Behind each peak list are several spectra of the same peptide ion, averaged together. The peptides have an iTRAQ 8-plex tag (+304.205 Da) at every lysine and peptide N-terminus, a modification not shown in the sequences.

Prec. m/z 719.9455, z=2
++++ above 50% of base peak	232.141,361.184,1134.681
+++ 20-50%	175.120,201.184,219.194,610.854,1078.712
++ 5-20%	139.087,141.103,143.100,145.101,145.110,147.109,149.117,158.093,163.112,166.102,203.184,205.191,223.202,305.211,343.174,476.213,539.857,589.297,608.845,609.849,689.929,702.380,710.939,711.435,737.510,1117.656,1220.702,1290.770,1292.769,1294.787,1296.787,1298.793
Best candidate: KLLDEGR
ID confidence: 99%
Close rivals: nothing close
Modified residues: only the fixed ones
Formula: C49[13C]14H111N17[15N]2O18
Backbone bonds with an ion: 6 of 6
Residues whose order the peaks leave open: none
Annotated peaks: {"y3": 361.184, "y2": 232.141, "y1": 175.120, "b4": 1078.712, "b1": 737.510, "y6": 702.380, "prec-NH3^2": 711.435, "tag ion": 305.211, "y1-NH3": 158.093, "y4": 476.213, "b4^2": 539.857, "y3-H2O": 343.174, "prec-H2O^2": 710.939, "y5": 589.297}

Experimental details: Sample: Escherichia coli. The peptide ions were fragmented by HCD.